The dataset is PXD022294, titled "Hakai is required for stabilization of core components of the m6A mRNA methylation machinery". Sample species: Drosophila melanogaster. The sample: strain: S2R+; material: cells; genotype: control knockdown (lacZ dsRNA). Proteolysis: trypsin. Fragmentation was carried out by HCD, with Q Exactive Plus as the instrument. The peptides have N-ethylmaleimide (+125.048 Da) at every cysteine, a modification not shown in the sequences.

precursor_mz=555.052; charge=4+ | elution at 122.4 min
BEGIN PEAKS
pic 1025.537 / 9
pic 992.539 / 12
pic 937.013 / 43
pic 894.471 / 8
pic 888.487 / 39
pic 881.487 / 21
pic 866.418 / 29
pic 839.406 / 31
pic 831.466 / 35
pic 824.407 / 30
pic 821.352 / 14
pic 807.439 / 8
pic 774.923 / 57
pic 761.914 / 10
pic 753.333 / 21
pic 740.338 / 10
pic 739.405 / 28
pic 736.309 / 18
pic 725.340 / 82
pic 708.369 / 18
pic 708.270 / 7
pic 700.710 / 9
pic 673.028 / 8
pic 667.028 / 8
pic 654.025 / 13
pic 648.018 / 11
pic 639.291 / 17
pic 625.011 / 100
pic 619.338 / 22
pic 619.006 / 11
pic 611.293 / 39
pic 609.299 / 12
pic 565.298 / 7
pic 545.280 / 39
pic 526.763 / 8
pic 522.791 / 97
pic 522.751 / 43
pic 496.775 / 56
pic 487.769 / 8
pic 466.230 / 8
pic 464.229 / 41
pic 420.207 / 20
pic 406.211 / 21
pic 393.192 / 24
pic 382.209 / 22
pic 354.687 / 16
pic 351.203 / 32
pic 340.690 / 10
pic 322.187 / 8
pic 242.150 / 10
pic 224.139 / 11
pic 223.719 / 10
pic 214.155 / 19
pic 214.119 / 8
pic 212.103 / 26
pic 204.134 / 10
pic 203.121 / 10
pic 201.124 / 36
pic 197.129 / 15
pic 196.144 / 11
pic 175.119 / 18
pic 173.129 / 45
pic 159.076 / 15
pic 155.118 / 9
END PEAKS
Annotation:
204.134	y2
351.203	y3
466.230	y4
565.298	y5
992.539	y9
496.775	y9²⁺
739.405	y13²⁺
774.923	y14²⁺
831.466	y15²⁺
888.487	y16²⁺
937.013	y17²⁺
625.011	y17³⁺
654.025	y18³⁺
673.028	y19³⁺
201.124	b2
487.769	y9-H2O²⁺
545.280	y10-H2O²⁺
824.407	b9-NH3
173.129	a2
159.076	int TG
212.103	int PN
Shortlist:
* VTGSPNLATLRDPTTKVDFGK: 99%
Calculated monoisotopic mass: 2216.1801 Da
Intensity explained: 43%
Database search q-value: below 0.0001
Protein: Staphylococcal nuclease domain-containing protein 1 (Tudor-SN, Q9W0S7)
Order not fixed by the main ion series: V1-T2, T9-D12, P13-K16, G20-K21
Probably mixed in: HKEVDVMVNFASMR [z=3] - y1 175.119, y3 393.192, y4 464.229, b5 609.299, y5 611.293, b6 708.369, y6 725.340, b7 839.406